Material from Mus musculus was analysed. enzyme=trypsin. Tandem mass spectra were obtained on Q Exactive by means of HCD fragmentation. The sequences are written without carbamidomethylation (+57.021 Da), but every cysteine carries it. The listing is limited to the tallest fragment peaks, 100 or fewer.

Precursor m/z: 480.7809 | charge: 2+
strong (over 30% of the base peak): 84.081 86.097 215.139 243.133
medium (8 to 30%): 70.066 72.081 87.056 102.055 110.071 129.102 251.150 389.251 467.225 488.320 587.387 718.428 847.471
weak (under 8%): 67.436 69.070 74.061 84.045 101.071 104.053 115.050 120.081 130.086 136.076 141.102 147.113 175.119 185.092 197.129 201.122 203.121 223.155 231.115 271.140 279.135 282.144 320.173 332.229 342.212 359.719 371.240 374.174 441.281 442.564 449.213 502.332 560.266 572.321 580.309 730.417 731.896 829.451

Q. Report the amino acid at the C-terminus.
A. Lysine [K].

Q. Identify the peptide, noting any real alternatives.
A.
- IEMVVK(+114.04)K (confidence 99%)

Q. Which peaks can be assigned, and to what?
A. {"72.081": "V immonium", "84.045": "E-H2O immonium", "84.081": "K-NH3 immonium", "86.097": "L/I immonium", "102.055": "E immonium", "104.053": "M immonium", "129.102": "y1-H2O", "130.086": "y1-NH3", "147.113": "y1", "203.121": "int. MV-CO", "215.139": "a2", "231.115": "int. MV", "243.133": "b2", "342.212": "int. VK(+114.04)", "359.719": "y5²⁺", "371.240": "y2-H2O", "374.174": "b3", "389.251": "y2", "441.281": "int. VVK(+114.04)", "488.320": "y3", "572.321": "int. MVVK(+114.04)", "587.387": "y4", "718.428": "y5", "829.451": "y6-H2O", "847.471": "y6"}

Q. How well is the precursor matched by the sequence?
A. Theoretical m/z = 480.7810, thus error = -0.1 ppm.

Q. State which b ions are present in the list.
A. b2 and b3.